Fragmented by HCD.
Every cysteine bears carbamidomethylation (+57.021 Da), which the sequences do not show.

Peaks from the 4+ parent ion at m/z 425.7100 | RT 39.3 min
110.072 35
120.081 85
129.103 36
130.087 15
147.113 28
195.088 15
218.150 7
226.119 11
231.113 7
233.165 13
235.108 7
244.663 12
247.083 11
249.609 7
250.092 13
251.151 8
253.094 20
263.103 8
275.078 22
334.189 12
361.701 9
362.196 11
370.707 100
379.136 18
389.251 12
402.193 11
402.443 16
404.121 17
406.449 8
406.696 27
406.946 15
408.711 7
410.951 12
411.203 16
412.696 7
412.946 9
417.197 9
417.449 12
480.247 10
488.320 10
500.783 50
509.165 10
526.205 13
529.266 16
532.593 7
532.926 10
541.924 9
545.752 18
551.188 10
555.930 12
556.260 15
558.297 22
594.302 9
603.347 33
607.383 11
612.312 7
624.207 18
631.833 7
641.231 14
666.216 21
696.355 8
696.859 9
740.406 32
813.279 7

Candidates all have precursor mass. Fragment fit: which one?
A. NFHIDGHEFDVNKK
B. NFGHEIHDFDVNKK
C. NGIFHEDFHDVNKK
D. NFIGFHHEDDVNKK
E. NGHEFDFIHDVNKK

E
Matched b and y ions: 7 for A, 8 for B, 8 for C, 7 for D and 13 for E.

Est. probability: 99%
What each peak is:
110.072: imm(H)
120.081: imm(F)
129.103: y1-H2O
130.087: y1-NH3
147.113: y1
195.088: internal-GH
235.108: internal-FD-CO
244.663: y4^2
251.151: internal-IH
253.094: internal-HD
263.103: internal-FD
334.189: y8^3
361.701: y6-H2O^2
362.196: y6-NH3^2
370.707: y6^2
389.251: y3
488.320: y4
500.783: y8^2
529.266: y13^3
558.297: y9^2
603.347: y5
631.833: y10^2
696.355: y11^2
696.859: y11^2 iso1
740.406: y6